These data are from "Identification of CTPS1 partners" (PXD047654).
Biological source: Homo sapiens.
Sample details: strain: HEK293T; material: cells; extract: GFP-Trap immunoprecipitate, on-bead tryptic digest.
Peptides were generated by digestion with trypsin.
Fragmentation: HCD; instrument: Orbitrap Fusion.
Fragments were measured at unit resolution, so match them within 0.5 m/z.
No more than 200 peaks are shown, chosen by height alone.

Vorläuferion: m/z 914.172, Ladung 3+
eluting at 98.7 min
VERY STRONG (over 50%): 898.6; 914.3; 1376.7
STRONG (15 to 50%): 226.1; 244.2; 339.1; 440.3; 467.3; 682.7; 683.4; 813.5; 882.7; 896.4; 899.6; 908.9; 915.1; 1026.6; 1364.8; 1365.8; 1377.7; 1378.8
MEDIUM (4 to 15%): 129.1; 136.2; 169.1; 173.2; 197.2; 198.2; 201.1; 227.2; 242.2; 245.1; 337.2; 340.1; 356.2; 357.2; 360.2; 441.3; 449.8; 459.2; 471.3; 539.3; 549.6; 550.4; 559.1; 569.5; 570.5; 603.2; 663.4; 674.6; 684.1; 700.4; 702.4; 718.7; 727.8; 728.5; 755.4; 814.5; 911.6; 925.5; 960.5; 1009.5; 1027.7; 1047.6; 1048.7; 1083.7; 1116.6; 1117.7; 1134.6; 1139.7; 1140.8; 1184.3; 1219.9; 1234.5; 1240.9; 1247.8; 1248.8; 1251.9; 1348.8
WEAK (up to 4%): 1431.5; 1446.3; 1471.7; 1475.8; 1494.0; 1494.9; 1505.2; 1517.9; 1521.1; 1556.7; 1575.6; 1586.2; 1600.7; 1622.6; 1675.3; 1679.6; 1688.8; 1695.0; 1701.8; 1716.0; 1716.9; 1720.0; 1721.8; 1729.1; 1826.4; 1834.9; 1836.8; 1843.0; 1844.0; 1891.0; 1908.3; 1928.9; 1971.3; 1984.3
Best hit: GGTGRLASLFSSLEPQIQPVYVPVPK
Est. probability: 99%
Mods: none
Chemical formula: C126H202N32O36
Calculated monoisotopic mass: 2739.4960 Da
Taxon: Homo sapiens
Measured neutral mass: 2739.494 Da
Fragment assignments:
244.2,y2 +PK
440.3,y4 +PV
539.3,y5 +V
702.4,y6 +Y
898.6,y8 +PV
449.8,y8++
1026.6,y9 +Q
1139.7,y10 +I
570.5,y10++
1364.8,y12 +PQ
1494.0,y13 +E
700.4,b8
813.5,b9 +L
960.5,b10 +F
1047.6,b11 +S
1134.6,b12 +S
1247.8,b13 +L
1376.7,b14 +E
1843.0,b18
129.1,y1-H2O
226.1,y2-H2O
1009.5,y9-NH3
1475.8,y13-H2O
1116.6,b12-H2O
728.5,b15-H2O++
683.4,b8-NH3 or y12++
136.2,imm Y
441.3,y4 isotope
899.6,y8 isotope
1027.7,y9 isotope
1117.7,b12-H2O isotope
1365.8,y12 isotope
1377.7,b14 isotope
1494.9,y13 isotope